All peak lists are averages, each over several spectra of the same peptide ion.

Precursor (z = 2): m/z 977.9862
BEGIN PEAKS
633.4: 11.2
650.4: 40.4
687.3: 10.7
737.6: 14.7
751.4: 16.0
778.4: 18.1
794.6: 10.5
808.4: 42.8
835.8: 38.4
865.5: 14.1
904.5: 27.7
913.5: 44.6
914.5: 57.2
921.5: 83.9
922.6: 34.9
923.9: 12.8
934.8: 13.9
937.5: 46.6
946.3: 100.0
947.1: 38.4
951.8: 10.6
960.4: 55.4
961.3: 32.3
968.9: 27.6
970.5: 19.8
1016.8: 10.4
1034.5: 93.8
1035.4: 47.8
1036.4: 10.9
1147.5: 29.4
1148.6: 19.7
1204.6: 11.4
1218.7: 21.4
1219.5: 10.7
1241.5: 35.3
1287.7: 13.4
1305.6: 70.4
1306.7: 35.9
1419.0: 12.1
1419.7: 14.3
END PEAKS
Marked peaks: {"751.4": "y(6)", "1034.5": "y(9)", "1147.5": "y(10)", "1218.7": "y(11)", "1305.6": "y(12)", "778.4": "y(14)++", "835.8": "y(15)++", "737.6": "b(7)", "808.4": "b(8)", "921.5": "b(9)", "1204.6": "b(12)", "904.5": "b(9)-NH3", "633.4": "b(6)-NH3 or y(5)-NH3", "650.4": "y(5) or b(6)", "1287.7": "b(13)-H2O or y(12)-H2O", "968.9": "precursor-H2O++", "922.6": "b(9) iso1", "1035.4": "y(9) iso1", "1148.6": "y(10) iso1", "1219.5": "y(11) iso1", "1306.7": "y(12) iso1"}
ID: VADNHISALGPETM[+15.9949]QSLR (confidence 99%)
Modified residues: oxidation on M14
Chemical formula: C81H135N25O29S
Calculated mass: 1953.9578 Da
Matched intensity: 56%
Bonds covered: 7 of 17
From protein: Staphylococcal nuclease domain-containing protein 1 (snd1, Q9Y7U7)
Residues: 279-296
Order taken from the database: V1-D3, H5-I6, G10-E12, T13-R18

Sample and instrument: In terms of species, the sample is from Schizosaccharomyces pombe. Acquired with CID fragmentation. The fragment scans are low resolution (about ±0.5 m/z).